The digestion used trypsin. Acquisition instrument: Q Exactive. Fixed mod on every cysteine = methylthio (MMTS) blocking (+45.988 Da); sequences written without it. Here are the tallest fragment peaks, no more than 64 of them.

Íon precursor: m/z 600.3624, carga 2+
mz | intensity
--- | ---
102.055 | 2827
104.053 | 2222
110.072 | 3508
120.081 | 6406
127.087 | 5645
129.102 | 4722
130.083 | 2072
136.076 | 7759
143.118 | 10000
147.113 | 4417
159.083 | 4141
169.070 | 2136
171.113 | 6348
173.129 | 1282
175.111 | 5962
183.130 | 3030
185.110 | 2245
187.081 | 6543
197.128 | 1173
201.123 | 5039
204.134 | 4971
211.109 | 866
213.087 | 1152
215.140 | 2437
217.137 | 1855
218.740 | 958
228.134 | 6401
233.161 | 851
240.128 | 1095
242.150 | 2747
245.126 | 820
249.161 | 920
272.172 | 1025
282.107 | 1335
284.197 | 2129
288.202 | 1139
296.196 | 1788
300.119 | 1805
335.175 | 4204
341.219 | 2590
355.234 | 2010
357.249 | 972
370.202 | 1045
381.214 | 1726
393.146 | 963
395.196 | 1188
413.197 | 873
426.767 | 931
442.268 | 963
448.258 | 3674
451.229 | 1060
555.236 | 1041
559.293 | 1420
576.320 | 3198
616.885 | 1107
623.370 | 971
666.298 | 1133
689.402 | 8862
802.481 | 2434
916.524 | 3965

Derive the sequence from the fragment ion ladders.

In neutral form, the 2+ precursor at m/z 600.3624 has a mass of 1198.710 Da.

y-ion ladder, read starting at the C-terminus, from H2O plus a proton (19.018):
y1 147.113: +128.095 = K
y2 204.134: +57.021 = G
y3 335.175: +131.041 = M
y4 448.258: +113.083 = L/I
y5 576.320: +128.062 = Q
y6 689.402: +113.082 = L/I
y7 802.481: +113.079 = L/I
y8 916.524: +114.043 = N
From the final y ion to the full peptide (MH+): 283.19 = unidentified residues

b series | from N-terminus | start H+ (1.007):
b2 171.113: +170.106 = possibly A + V, or G + L/I (order not shown)
b3 284.197: +113.084 = L/I

Result: [170.106]LNLLQLMGK, incomplete where a mass is shown. I and L are not distinguished.

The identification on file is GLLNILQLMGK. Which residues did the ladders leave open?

Gap 170.106 -> GL (170.106)
Whole peptide: calculated 1198.711 Da, measured 1198.710.

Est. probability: 0.99
Peak annotations: a(2) 143.118, y(6) 689.402, b(2) 171.113, y(2) 204.134, y(1)-H2O 129.102, y(1) 147.113, y(3) 335.175, y(8) 916.524, y(4) 448.258, y(5) 576.320, int. LLN 341.219, y(7) 802.481, imm(M) 104.053, b(3) 284.197, int. ILQ 355.234, b(4)-NH3 381.214, y(5)-NH3 559.293